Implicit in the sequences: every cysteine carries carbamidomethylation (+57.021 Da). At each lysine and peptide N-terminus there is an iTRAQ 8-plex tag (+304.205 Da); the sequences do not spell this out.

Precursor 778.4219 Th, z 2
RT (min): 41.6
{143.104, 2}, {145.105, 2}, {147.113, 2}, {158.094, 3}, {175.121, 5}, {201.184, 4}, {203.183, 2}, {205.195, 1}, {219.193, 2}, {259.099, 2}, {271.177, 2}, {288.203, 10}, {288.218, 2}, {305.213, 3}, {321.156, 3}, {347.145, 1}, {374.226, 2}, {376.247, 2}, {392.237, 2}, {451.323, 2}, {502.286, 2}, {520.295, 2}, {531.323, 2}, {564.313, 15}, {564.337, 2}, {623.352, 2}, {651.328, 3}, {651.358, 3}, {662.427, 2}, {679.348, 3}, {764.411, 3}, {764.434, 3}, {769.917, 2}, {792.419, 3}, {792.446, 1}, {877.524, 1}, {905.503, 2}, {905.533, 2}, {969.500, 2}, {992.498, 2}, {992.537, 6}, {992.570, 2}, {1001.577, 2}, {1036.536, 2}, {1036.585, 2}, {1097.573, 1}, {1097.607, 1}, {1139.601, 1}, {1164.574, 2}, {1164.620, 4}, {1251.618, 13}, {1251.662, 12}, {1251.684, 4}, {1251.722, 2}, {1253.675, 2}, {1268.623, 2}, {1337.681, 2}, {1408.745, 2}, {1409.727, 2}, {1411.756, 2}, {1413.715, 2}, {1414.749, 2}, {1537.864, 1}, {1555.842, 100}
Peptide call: SQMLLDFELR [almost certain]
Mods: only the fixed ones; Theoretical neutral mass: 1554.8383 Da; Error: -5.8 ppm; Explained intensity: 66%; Stretches of unproven order: none
Fragment ions:
ion	m/z
y1	175.12
y2	288.20
y4	564.31
y5	679.35
y6	792.42
y7	905.50
y8	1036.54
y9	1164.62
b1	392.24
b2	520.30
b4	764.43
b5	877.52
b6	992.54
b7	1139.60
y1-NH3	158.09
y2-NH3	271.18
b2-H2O	502.29
b8-NH3	1251.62
a3	623.35
prec-NH3++	769.92
prec	1555.84
tag ion	305.21

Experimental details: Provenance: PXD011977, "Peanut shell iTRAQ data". Source species: Arachis hypogaea. Recorded for this sample: run type: fraction series; material: shell; extract: high-pH reversed-phase peptide fraction; itraq channels: mixed treatment conditions. Digestion of the proteins employed trypsin. MS/MS acquired on TripleTOF 5600.